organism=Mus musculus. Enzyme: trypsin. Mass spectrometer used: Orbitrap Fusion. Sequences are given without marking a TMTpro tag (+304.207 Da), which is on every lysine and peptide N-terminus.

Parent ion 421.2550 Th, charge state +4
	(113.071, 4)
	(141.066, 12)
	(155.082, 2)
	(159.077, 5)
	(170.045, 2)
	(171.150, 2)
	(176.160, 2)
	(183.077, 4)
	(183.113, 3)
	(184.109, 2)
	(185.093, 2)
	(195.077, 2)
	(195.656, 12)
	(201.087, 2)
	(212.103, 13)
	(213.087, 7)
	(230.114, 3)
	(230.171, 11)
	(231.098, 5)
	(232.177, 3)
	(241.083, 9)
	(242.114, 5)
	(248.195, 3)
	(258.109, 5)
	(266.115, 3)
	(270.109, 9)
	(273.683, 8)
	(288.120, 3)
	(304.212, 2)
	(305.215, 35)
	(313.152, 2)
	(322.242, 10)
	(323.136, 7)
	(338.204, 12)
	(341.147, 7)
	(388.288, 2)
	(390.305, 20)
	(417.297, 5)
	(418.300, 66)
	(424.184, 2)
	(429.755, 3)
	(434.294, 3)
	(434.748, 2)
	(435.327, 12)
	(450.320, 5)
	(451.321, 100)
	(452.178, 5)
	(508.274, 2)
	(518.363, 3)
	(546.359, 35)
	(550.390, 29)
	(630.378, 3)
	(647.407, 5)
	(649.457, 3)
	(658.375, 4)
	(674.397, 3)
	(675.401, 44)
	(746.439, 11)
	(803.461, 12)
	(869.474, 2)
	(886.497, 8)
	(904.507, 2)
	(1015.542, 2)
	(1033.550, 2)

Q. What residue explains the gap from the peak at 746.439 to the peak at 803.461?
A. Here the gap is 57.022, a match for glycine (G) with its residue mass of 57.021.

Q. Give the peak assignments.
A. 451.32 -> y1; 550.39 -> y2; 649.46 -> y3; 418.30 -> b1; 546.36 -> b2; 675.40 -> b3; 746.44 -> b4; 803.46 -> b5; 904.51 -> b6; 1033.55 -> b7; 434.29 -> y1-NH3; 658.38 -> b3-NH3; 886.50 -> b6-H2O; 1015.54 -> b7-H2O; 390.31 -> a1; 518.36 -> a2; 647.41 -> a3; 141.07 -> int GT-H2O; 159.08 -> int GT; 183.08 -> int EA-H2O; 201.09 -> int EA; 212.10 -> int AGT-H2O; 213.09 -> int TE-H2O; 230.11 -> int AGT; 231.10 -> int TE; 258.11 -> int QE; 270.11 -> int GTE-H2O; 288.12 -> int GTE; 305.22 -> whole tag

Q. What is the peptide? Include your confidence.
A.
- IQEAGTEVVK: 99%

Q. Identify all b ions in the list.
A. b1, b2, b3, b4, b5, b6 and b7.